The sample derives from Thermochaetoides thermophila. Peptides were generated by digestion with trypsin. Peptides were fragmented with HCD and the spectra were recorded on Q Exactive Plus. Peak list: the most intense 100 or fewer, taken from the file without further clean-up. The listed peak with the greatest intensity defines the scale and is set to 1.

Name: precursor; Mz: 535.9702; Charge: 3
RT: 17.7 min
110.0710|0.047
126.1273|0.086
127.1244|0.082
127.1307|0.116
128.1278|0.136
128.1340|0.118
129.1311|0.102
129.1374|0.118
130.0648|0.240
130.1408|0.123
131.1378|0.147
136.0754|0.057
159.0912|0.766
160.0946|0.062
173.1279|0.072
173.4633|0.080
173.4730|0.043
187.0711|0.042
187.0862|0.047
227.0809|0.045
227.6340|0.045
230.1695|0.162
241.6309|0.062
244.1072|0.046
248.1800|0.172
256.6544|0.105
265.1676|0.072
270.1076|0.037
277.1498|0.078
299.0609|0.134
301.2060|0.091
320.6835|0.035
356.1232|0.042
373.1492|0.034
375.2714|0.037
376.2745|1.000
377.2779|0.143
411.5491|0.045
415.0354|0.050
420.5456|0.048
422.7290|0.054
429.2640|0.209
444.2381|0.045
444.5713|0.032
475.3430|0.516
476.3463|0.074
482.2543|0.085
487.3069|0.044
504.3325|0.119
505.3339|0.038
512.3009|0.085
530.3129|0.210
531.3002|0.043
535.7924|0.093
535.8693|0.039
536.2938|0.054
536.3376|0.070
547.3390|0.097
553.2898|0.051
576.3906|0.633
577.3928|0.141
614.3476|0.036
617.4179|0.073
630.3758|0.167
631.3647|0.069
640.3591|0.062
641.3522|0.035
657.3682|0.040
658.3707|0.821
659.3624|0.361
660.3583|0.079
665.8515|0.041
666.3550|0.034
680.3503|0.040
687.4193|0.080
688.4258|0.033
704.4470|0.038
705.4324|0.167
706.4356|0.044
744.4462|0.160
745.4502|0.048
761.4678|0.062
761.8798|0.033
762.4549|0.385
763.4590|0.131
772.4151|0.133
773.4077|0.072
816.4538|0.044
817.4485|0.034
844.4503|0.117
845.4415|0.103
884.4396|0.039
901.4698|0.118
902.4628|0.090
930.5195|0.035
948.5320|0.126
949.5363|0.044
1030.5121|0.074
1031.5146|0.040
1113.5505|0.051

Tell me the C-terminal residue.
K = lysine.

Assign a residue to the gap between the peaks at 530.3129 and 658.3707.
The gap equals 128.0578 and corresponds to glutamine (Q), which has a residue mass of 128.0586.

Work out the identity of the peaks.
y1 = 376.2745; b4 = 658.3707; immonium W = 159.0912; y3 = 576.3906; y2 = 475.3430; y5 = 762.4549; b3 = 530.3129; b2 = 429.2640; y4 = 705.4324; a4 = 630.3758; tag ion = 230.1695; y5-H2O = 744.4462; tag reporter = 131.1378; y1 13C = 377.2779; y3 13C = 577.3928; tag reporter = 128.1278; y5 13C = 763.4590; y6 = 948.5320; tag reporter = 130.1408; b6 = 901.4698; tag reporter = 128.1340; tag reporter = 129.1374; b5 = 844.4503; tag reporter = 127.1307; tag reporter = 129.1311; b1 = 301.2060; tag reporter = 126.1273; b3-H2O = 512.3009; tag reporter = 127.1244; y4-H2O = 687.4193; y2 13C = 476.3463; b7 = 1030.5121; b4-H2O = 640.3591; immonium W 13C = 160.0946; b8-H2O = 1113.5505; y5-H2O 13C = 745.4502; int WG = 244.1072; y6 13C = 949.5363; a5 = 816.4538; y4 13C = 706.4356; int GQ[Deamidated] = 187.0711; b7 13C = 1031.5146; b6-NH3 = 884.4396; y6-H2O = 930.5195; int WGQ[Deamidated] = 373.1492; y4-H2O 13C = 688.4258

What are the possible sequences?
[TMT6plex]-AQTQWGQ[Deamidated]TVK[TMT6plex] (99%)

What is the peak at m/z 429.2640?
The identity of the m/z 429.2640 peak is b2: the first 2 residues (AQ), charge 1+.

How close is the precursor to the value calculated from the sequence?
Since the calculated m/z is 535.9715, the error works out to -2.5 ppm.

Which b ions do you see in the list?
b1, b2, b3, b4, b5, b6 and b7.